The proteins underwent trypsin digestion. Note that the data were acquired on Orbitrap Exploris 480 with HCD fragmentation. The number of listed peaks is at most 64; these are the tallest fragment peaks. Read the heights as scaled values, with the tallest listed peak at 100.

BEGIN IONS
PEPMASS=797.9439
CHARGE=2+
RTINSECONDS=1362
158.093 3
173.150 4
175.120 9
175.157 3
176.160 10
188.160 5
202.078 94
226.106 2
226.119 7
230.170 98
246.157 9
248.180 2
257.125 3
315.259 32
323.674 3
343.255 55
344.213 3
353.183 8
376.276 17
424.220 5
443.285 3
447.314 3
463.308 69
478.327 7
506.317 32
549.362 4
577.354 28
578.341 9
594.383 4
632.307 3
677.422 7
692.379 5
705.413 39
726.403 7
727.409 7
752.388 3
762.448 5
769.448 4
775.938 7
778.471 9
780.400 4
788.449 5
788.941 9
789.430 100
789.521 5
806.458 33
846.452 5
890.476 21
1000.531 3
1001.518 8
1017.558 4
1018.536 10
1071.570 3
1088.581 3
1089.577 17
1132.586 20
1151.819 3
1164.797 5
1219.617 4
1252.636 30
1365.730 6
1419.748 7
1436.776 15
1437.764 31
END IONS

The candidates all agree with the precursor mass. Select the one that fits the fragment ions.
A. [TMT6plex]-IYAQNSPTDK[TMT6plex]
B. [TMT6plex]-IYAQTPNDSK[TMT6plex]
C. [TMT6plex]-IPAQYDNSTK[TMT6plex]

Answer: B
How many b and y ions match? 10 for A, 16 for B and 4 for C.

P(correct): 99%
Peaks accounted for: y1+ (376.276); y2+ (463.308); y4+ (692.379); y5+ (789.430); y6+ (890.476); y7+ (1018.536); y8+ (1089.577); y9+ (1252.636); b1+ (343.255); b2+ (506.317); b3+ (577.354); b4+ (705.413); b5+ (806.458); b7+ (1017.558); b8+ (1132.586); b9+ (1219.617); y7-NH3+ (1001.518); y8-H2O+ (1071.570); b5-H2O+ (788.449); b7-NH3+ (1000.531); a1+ (315.259); a2+ (478.327); a3+ (549.362); a4+ (677.422); a5+ (778.471); precursor-H2O++ (788.941); cleaved tag (230.170)